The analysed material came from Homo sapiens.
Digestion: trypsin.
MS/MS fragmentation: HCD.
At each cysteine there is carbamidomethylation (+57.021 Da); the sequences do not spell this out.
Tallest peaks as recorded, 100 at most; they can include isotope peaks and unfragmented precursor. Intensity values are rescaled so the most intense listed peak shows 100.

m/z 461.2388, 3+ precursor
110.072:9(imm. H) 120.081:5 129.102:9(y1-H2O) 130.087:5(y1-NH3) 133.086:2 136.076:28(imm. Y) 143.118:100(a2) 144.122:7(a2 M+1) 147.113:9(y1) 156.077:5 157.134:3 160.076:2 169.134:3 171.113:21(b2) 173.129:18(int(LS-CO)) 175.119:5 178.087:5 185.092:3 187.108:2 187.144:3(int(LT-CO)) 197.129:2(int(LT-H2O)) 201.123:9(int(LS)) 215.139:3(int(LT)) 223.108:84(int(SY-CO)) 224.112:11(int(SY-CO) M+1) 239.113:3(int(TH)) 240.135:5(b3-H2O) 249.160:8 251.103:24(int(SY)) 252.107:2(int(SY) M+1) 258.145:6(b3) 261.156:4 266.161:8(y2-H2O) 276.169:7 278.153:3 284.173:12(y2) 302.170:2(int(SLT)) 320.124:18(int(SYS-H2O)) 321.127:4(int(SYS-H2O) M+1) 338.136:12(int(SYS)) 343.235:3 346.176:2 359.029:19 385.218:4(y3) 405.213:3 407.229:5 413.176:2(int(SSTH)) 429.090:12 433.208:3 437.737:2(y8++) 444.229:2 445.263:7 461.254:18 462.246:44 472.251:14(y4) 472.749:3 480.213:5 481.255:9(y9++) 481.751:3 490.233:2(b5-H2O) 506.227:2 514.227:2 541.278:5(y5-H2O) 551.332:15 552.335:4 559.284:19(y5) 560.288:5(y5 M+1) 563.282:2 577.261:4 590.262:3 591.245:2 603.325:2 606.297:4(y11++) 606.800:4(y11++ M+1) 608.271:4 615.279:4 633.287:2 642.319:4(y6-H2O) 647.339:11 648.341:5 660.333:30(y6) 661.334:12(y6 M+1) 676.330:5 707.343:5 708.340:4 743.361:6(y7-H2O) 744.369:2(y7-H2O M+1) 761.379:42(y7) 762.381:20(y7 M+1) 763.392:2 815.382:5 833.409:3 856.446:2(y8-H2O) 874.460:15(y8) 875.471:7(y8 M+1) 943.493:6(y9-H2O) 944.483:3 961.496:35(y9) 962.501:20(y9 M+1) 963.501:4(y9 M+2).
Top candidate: GLSYSLTTSSTHK [99%]
PTMs: none; Monoisotopic mass: 1380.6885 Da; Mass error: +4.4 ppm; Explained intensity: 71%; Order not fixed by the main ion series: G1-L2